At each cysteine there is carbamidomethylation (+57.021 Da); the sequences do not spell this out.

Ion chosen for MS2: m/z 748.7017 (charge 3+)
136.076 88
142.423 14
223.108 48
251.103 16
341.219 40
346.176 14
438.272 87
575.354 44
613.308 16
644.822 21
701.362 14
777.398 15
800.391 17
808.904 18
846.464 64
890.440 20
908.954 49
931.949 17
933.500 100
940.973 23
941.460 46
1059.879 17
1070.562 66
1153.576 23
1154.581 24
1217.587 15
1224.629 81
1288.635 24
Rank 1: YSLTYNTIAM[Oxidation]HSGVDTSVLR
P(correct): 0.98
Competing matches: none close
Modifications: oxidation on M10
Monoisotopic mass: 2243.0892 Da
Intensity explained: 67%
Backbone bonds with an ion: 11 of 19
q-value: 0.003
Source protein: Sestrin-2 (SESN2, P58004)
Species: Homo sapiens
Precursor neutral mass: 2243.083 Da
Termini: one end was not made by the enzyme
Annotation:
136.076: imm(Y)
223.108: a2
251.103: b2
346.176: b3-H2O
575.354: y5
644.822: y12++
701.362: y13++
800.391: y15-NH3++
808.904: y15++
846.464: y8
890.440: y16++
931.949: y17-H2O++
933.500: y9
940.973: y17++
1070.562: y10
1217.587: y11
1224.629: y12-CH4SO
1288.635: y12

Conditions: Taxonomy: Homo sapiens. Sample details: strain: HepG2; material: cell lysate; extract: anti-Flag pull-down; time: 24 h after adenovirus. The protease used was trypsin. The instrument was Orbitrap Fusion, and the fragmentation method was HCD.